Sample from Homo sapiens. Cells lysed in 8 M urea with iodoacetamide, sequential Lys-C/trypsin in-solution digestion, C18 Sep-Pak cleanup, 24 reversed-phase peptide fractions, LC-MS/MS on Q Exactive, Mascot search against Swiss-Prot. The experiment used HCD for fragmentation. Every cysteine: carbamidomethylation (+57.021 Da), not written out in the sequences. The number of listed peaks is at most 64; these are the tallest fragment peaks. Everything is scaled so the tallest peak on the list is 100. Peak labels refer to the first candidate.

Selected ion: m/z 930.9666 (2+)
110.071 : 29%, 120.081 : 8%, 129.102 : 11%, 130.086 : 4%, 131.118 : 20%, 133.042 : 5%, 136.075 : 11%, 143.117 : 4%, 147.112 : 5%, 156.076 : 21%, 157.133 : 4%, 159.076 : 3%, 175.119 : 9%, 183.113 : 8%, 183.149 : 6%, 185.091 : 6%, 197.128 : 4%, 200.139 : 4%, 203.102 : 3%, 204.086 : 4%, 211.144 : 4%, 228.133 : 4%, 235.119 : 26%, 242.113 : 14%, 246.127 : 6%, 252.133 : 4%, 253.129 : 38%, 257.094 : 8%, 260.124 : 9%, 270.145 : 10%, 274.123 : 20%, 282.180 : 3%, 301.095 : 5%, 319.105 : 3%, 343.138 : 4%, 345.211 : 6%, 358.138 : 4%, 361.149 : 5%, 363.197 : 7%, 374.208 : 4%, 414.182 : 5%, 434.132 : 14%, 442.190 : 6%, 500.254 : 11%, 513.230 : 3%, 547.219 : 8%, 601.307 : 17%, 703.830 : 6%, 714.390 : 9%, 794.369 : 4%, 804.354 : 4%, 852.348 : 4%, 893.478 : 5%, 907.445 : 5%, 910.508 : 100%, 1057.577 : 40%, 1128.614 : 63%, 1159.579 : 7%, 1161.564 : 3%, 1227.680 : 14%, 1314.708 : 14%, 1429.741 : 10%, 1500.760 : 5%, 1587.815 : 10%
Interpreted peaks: 175.12 -> y1, 363.20 -> y3, 500.25 -> y4, 601.31 -> y5, 714.39 -> y6, 910.51 -> y8, 1057.58 -> y9, 1128.61 -> y10, 1227.68 -> y11, 1314.71 -> y12, 1429.74 -> y13, 1500.76 -> y14, 1587.82 -> y15, 274.12 -> b2, 361.15 -> b3, 547.22 -> b5, 804.35 -> b8, 893.48 -> y8-NH3, 343.14 -> b3-H2O, 414.18 -> b4-H2O, 246.13 -> a2, 159.08 -> internal SA, 197.13 -> internal PV, 301.10 -> internal CSA-H2O, 319.11 -> internal CSA, 434.13 -> internal CSAD, 110.07 -> imm(H), 120.08 -> imm(F), 133.04 -> imm(C(cam))
Sequence: LCSADSVAFPVLTHSTR, firm
Modified residues: only the fixed ones; Error: -0.7 ppm; Bonds covered: 13 of 16; Protein's organism: Homo sapiens; Measured neutral mass: 1859.919 Da